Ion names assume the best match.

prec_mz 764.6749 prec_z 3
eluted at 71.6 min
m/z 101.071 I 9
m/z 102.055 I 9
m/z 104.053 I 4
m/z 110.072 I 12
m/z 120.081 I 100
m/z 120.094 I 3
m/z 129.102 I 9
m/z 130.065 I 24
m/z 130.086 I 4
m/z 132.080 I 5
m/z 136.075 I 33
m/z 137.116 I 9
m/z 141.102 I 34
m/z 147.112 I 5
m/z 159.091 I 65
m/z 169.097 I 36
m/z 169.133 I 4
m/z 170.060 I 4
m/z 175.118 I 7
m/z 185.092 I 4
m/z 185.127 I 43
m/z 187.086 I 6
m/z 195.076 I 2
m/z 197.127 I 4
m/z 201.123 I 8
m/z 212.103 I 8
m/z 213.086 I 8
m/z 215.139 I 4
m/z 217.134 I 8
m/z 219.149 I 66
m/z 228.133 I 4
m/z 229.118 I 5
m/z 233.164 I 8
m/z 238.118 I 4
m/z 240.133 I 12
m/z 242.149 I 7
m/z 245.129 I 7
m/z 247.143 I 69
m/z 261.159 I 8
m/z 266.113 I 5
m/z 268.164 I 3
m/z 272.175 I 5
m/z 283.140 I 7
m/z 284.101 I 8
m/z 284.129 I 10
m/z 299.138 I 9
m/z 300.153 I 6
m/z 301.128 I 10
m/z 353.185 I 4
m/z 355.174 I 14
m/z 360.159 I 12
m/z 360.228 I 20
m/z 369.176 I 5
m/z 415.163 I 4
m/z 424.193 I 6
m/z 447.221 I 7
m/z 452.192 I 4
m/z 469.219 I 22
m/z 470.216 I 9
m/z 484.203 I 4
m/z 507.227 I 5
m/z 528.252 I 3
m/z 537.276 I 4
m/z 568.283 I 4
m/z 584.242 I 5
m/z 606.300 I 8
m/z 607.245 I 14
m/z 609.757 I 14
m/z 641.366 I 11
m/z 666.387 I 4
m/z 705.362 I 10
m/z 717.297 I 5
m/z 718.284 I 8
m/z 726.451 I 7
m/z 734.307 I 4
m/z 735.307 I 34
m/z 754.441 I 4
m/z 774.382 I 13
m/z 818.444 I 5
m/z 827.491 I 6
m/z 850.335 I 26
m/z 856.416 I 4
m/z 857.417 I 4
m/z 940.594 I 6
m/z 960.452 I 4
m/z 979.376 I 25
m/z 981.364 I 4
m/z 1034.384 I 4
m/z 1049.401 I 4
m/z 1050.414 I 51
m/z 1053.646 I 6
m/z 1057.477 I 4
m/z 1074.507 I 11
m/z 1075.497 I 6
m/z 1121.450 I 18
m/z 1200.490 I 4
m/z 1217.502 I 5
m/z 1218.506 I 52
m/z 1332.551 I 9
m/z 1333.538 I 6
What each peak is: y(1) +R(+10.01) 185.13 | y(2) +D 300.15 | y(3) +F 447.22 | y(4) +C(+57.02) 607.25 | y(5) +Q 735.31 | y(6) +D 850.34 | y(7) +E 979.38 | y(8) +A 1050.41 | y(9) +A 1121.45 | y(10) +P 1218.51 | y(10)++ 609.76 | y(11) +N 1332.55 | b(2) +VF 247.14 | b(3) +L 360.23 | b(5) +MD 606.30 | b(7) +PA 774.38 | b(8) +W 960.45 | b(9) +N 1074.51 | y(5)-H2O 717.30 | y(5)-NH3 718.28 | y(10)-H2O 1200.49 | b(9)-NH3 1057.48 | a(2) 219.15 | PA-CO internal 141.10 | PA internal 169.10 | DP-CO internal 185.09 | NP internal 212.10 | DP internal 213.09 | LM-CO internal 217.13 | FL-CO internal 233.16 | PAA internal 240.13 | LM internal 245.13 | FL internal 261.16 | NPA internal 283.14 | WN internal 301.13 | PAW internal 355.17 | LMD internal 360.16 | PAAE internal 369.18 | MDPA internal 415.16 | PAWN internal 469.22 | PAAED internal 484.20 | FLMD internal 507.23 | imm Q 101.07 | imm E 102.06 | imm M 104.05 | imm F 120.08 | imm W 159.09
Candidates:
#1 VFLMDPAWNPAAEDQC(+57.02)FDR(+10.01) (confidence 99%)
Elemental formula: C95[13C]6H144N22[15N]4O31S2
Calculated monoisotopic mass: 2291.0015 Da
Error: +0.6 ppm
Explained intensity: 73%
Bond coverage: 15 of 18
Measured neutral mass: 2291.003 Da
Residues whose order the peaks leave open: V1-F2, M4-D5, P6-A7

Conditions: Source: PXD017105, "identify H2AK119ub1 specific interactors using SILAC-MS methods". Organism(s): Homo sapiens. Recorded for this sample: strain: HEK293T; material: nuclear extract pull-down; extract: mononucleosome pull-down, in-gel digest; bait: H2AK119ub1 mononucleosome and unmodified H2A mononucleosome mixed. Peptides were produced with trypsin as the protease. MS/MS on Q Exactive, fragmentation by HCD.